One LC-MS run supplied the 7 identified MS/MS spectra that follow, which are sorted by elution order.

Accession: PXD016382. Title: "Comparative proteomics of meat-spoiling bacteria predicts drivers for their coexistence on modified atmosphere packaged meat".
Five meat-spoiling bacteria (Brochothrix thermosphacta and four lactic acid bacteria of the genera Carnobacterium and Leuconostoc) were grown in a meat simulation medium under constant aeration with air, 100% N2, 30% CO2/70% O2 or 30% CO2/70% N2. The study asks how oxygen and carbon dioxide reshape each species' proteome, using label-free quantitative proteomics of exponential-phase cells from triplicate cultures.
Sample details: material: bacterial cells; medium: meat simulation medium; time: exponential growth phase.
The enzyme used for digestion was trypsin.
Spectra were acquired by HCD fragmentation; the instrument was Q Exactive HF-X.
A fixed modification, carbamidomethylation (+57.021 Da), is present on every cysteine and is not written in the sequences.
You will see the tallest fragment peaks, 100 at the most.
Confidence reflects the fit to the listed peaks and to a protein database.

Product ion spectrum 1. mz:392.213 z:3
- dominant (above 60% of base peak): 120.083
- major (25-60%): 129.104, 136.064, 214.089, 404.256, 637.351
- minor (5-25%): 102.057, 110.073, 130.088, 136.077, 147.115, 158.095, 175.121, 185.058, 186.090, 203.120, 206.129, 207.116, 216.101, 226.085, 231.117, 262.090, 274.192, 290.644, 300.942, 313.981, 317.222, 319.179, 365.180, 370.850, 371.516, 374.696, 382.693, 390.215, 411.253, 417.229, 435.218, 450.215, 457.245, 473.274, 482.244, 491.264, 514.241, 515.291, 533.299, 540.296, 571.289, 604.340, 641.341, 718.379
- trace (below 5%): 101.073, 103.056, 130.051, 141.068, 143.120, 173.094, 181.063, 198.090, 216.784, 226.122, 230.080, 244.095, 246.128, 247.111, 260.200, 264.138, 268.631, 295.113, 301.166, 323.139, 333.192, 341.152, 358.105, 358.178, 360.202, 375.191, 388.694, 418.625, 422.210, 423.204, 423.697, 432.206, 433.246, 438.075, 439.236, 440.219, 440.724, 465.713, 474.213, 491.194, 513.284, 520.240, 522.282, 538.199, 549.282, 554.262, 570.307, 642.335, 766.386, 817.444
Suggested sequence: DNKVNAESGLK, probability 99%
Modified residues: none
Bonds covered: 9 of 10
Measured neutral mass: 1173.617 Da
Ion assignments: y1 147.115, y2 260.200, y3 317.222, y4 404.256, y5 533.299, y6 604.340, y7 718.379, y8 817.444, y9²⁺ 473.274, b2 230.080, b3 358.178, b4 457.245, b5 571.289, b6 642.335, y1-H2O 129.104, y1-NH3 130.088, y5-H2O 515.291, b3-NH3 341.152, b4-H2O 439.236, b4-NH3 440.219, b5-NH3 554.262, immonium E 102.057
Likely also present: FM[Oxidation]NEPEHVR, 3+, precursor 392.19. Ions: y1 175.121, y2 274.192, b2 295.113, y3 411.253, b4 538.199, y4 540.296, y5 637.351

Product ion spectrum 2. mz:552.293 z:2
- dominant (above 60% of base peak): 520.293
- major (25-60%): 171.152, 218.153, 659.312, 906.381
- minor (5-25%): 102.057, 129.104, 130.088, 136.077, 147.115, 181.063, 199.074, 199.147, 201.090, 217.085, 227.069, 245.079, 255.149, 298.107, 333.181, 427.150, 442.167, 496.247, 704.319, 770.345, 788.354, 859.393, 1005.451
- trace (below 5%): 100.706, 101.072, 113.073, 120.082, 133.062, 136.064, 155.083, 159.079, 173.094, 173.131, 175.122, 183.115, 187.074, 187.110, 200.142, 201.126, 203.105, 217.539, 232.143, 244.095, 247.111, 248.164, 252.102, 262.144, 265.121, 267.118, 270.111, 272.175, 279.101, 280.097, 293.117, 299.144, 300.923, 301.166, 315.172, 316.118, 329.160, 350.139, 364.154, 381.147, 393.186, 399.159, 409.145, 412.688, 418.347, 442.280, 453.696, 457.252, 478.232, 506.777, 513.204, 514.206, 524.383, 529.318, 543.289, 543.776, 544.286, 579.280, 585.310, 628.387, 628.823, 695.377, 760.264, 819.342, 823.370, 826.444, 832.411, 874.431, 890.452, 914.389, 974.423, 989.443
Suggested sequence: GRDM[Oxidation]VSGLPR, probability 90%
Modified residues: oxidation on M4
Bonds covered: 7 of 9
Measured neutral mass: 1102.571 Da
Ion assignments: y1 175.122, y2 272.175, y4 442.280, y5 529.318, y6 628.387, y8 890.452, b3 329.160, b8 832.411, y2-NH3 255.149, a3 301.166, p-CH4SO²⁺ 520.293, p-H2O²⁺ 543.289, p-NH3²⁺ 543.776
Likely also present: EDAEYYDAK, 2+, precursor 552.24. Ions: y1 147.115, y2 218.153, b2 245.079, b3 316.118, y3 333.181, y4 496.247, y5 659.312, y6 788.354, y7 859.393, y8 974.423

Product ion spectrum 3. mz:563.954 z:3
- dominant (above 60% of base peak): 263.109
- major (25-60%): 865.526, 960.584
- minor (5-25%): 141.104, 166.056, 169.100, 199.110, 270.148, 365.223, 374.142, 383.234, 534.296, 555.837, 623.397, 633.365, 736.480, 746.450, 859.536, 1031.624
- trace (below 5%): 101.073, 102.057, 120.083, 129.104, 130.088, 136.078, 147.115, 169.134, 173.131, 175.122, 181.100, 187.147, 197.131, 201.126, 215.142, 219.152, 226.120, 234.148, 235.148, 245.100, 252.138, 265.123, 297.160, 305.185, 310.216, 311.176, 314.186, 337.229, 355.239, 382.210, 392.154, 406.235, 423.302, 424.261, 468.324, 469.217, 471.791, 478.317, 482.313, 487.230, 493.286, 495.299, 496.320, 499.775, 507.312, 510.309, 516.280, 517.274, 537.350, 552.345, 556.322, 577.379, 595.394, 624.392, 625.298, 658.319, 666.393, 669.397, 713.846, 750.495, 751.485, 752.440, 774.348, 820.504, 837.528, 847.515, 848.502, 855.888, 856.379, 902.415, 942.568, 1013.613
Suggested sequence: VFQAVDKNYSSFER, probability 90%
Modified residues: none
Bonds covered: 5 of 13
From protein: NAD(P)-dependent alcohol dehydrogenase (RAK27_17310, A0AAW9KB76)
Location: 9-22
Taxon: Carnobacterium maltaromaticum
Measured neutral mass: 1688.840 Da
Ion assignments: y1 175.122, y3²⁺ 226.120, y5 625.298, y7 902.415, y11²⁺ 658.319, y12-NH3²⁺ 713.846, a2 219.152, immonium Q 101.073, immonium E 102.057, immonium F 120.083, immonium Y 136.078

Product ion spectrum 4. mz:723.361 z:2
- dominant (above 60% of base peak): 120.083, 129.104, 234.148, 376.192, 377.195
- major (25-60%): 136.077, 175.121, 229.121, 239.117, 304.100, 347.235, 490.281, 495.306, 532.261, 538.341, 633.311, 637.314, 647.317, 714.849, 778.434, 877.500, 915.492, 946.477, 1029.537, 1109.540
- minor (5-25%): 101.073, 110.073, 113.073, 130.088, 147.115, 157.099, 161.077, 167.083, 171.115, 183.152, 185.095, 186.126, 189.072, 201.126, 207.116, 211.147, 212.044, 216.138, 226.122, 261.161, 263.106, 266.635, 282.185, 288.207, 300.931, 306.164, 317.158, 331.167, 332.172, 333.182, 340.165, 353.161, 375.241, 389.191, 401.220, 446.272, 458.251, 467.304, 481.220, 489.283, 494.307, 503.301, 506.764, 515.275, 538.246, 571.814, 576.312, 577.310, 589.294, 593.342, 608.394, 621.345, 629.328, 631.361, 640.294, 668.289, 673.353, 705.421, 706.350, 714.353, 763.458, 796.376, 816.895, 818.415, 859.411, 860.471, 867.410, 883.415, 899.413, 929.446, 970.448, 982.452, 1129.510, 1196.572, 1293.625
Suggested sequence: GMDINHFQQSLR, probability 99%
Modified residues: none
Bonds covered: 10 of 11
From protein: Uncharacterized protein (RAK27_03015, A0AAW9JY48)
Location: 21-32
Taxon: Carnobacterium maltaromaticum
Measured neutral mass: 1444.707 Da
Ion assignments: y1 175.121, y2 288.207, y3 375.241, y4 503.301, y5 631.361, y6 778.434, y7 915.492, y7²⁺ 458.251, y8 1029.537, y8²⁺ 515.275, y9²⁺ 571.814, y10²⁺ 629.328, b2 189.072, b3 304.100, b6 668.289, y8-NH3²⁺ 506.764, a2 161.077, a6 640.294, p-H2O²⁺ 714.353, p-NH3²⁺ 714.849, immonium Q 101.073, immonium H 110.073, immonium F 120.083

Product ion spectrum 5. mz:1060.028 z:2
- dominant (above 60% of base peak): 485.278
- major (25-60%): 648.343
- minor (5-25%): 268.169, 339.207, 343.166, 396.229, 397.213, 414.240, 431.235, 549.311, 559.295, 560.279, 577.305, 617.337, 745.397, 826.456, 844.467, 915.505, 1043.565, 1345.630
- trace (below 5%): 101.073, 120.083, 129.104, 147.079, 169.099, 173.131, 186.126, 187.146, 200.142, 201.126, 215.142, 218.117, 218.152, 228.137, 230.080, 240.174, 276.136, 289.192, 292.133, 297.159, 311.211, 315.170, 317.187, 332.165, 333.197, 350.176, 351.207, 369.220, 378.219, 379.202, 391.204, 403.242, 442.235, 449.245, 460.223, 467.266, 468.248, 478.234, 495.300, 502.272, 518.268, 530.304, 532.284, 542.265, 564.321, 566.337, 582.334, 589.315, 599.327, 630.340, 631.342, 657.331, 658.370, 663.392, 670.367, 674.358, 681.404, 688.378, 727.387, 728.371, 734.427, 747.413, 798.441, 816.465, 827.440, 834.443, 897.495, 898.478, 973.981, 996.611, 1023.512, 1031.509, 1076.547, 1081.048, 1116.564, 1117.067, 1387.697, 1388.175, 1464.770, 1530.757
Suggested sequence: DNIVFGKPEATDAEVEDAAK, probability 90%
Modified residues: none
Bonds covered: 7 of 19
From protein: ABC transporter ATP-binding protein (RAK27_02125, A0AAW9JZ84)
Location: 443-462
Taxon: Carnobacterium maltaromaticum
Measured neutral mass: 2118.041 Da
Ion assignments: y2 218.152, y3 289.192, y13 1345.630, y15 1530.757, b2 230.080, b3 343.166, b4 442.235, y1-H2O 129.104, y2-H2O 200.142, y2-NH3 201.126, a3 315.170, a4 414.240, immonium F 120.083

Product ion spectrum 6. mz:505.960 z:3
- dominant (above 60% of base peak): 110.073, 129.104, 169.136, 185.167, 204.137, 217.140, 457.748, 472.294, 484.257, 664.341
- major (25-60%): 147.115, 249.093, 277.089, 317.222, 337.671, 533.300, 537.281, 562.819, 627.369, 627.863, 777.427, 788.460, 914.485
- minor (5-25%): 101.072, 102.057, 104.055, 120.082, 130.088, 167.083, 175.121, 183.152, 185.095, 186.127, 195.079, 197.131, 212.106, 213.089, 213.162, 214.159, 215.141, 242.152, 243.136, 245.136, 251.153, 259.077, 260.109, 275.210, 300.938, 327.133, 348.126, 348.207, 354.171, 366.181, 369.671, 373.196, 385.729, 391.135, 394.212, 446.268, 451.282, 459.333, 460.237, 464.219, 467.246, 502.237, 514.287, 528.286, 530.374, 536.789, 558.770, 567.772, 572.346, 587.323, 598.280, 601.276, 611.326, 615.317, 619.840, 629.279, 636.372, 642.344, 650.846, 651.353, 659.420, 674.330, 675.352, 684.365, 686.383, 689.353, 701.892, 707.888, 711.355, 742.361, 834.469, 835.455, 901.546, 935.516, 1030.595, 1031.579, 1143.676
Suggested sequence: LMQLEIEEAALKK, probability 99%
Modified residues: none
Bonds covered: 11 of 12
Measured neutral mass: 1514.858 Da
Ion assignments: y1 147.115, y2 275.210, y4 459.333, y5 530.374, y6 659.420, y7 788.460, y8 901.546, y8²⁺ 451.282, y9 1030.595, y10 1143.676, y10²⁺ 572.346, y11²⁺ 636.372, y12²⁺ 701.892, b2 245.136, b3 373.196, b5 615.317, y1-H2O 129.104, y1-NH3 130.088, y7-H2O²⁺ 385.729, y11-H2O²⁺ 627.369, y11-NH3²⁺ 627.863, a2 217.140, int(MQLE) 502.237, immonium Q 101.072, immonium E 102.057, immonium M 104.055

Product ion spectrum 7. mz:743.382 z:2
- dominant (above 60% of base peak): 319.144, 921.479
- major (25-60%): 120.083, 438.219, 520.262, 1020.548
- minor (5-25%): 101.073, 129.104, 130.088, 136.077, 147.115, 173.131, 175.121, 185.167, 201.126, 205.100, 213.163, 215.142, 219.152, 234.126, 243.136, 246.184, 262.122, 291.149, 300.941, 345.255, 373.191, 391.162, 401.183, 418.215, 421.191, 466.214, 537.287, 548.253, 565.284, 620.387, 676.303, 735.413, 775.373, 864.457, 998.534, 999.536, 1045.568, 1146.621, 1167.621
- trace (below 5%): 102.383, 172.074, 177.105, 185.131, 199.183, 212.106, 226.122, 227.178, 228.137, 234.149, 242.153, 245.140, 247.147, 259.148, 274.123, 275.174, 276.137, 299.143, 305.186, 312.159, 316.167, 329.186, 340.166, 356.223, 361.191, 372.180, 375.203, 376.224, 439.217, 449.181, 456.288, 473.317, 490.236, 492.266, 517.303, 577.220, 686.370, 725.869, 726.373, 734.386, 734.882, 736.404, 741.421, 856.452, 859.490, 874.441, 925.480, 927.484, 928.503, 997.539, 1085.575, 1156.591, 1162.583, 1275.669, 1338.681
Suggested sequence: FGNFVGEDFQVVK, probability 99%
Modified residues: none
Bonds covered: 12 of 12
From protein: non-specific serine/threonine protein kinase (pknB, A0AAW9JYJ3)
Location: 429-441
Taxon: Carnobacterium maltaromaticum
Measured neutral mass: 1484.749 Da
Ion assignments: y1 147.115, y2 246.184, y3 345.255, y4 473.317, y5 620.387, y6 735.413, y7 864.457, y8 921.479, y9 1020.548, y10 1167.621, y12 1338.681, b2 205.100, b3 319.144, b4 466.214, b5 565.284, y1-H2O 129.104, y1-NH3 130.088, y4-NH3 456.288, b5-NH3 548.253, a2 177.105, a3 291.149, a4 438.219, a5 537.287, int(GN) 172.074, int(FV-CO) 219.152, int(QV) 228.137, int(NF-CO) 234.126, int(FV) 247.147, int(NF) 262.122, int(FQ) 276.137, int(NFV) 361.191, int(GNFV) 418.215, int(DFQV) 490.236, immonium Q 101.073, immonium F 120.083